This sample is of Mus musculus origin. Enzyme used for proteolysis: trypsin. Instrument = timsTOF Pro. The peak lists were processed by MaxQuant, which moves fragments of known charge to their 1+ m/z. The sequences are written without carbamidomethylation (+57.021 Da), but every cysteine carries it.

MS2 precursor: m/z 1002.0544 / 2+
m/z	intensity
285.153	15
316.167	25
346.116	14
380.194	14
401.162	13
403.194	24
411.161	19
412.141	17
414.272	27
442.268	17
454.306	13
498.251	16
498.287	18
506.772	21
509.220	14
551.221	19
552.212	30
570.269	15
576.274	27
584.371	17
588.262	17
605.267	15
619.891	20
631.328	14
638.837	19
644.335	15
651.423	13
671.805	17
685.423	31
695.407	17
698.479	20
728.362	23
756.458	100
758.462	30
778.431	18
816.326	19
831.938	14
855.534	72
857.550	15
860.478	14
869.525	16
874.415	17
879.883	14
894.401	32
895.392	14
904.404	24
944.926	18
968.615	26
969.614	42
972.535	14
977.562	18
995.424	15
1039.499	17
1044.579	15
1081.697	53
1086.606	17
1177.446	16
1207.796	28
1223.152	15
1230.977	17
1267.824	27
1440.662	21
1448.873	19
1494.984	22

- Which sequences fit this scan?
  * GQVYQCSVLLVATGLAVPK: high

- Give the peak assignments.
  285.153 -> b3+ | 414.272 -> y4+ | 576.274 -> b5+ | 584.371 -> y6+ | 685.423 -> y7+ | 756.458 -> y8+ | 855.534 -> y9+ | 904.404 -> b8-H2O+ | 968.615 -> y10+ | 1081.697 -> y11+

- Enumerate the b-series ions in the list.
  b3 and b5.

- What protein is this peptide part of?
  FAD-dependent oxidoreductase domain-containing protein 2 (Foxred2, Q3USW5), residues 161 to 179.

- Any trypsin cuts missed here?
  No.

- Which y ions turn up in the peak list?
  y4, y6, y7, y8, y9, y10 and y11.